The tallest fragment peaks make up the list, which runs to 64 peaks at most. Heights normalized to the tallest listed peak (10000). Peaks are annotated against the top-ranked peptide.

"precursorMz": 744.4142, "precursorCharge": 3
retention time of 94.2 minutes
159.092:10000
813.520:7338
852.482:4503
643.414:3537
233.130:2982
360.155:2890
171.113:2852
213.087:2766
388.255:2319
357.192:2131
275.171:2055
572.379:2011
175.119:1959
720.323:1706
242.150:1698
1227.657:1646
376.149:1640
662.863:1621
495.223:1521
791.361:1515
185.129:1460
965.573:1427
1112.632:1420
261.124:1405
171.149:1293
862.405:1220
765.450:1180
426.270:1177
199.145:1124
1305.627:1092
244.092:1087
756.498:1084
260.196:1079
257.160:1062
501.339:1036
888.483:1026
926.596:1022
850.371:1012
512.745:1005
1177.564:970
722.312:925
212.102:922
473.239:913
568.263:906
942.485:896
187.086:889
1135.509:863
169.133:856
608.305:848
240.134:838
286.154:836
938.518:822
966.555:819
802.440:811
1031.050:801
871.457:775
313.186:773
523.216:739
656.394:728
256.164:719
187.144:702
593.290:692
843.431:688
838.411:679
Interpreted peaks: y2 +QK (275.171) | y3 +L (388.255) | y4 +L (501.339) | y5 +A (572.379) | y6 +A (643.414) | y7 +I (756.498) | y8 +G (813.520) | y9 +L (926.596) | y17++ (888.483) | b2 +AV (171.113) | b3 +W (357.192) | b11 (1177.564) | b12 +Q (1305.627) | y2-H2O (257.160) | internal-GIA (242.150) | internal-IAA (256.164) | internal-GIAA (313.186) | internal-ALLQ (426.270) | imm W (159.092)
Call: AVWVN[Deamidated]HTGPVDQLGIAALLQK [good]
Calculated monoisotopic mass: 2230.2110 Da | Precursor mass error: +4.4 ppm | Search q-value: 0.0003 | Order not fixed by the main ion series: A1-V2, N5-D11, Q20-K21

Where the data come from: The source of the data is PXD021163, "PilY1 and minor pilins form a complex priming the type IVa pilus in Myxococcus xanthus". The sample material stems from Myxococcus xanthus DK 1622. Conditions of this sample: strain: DK1622 derivative. The digesting enzyme was trypsin. Data were collected on Q Exactive.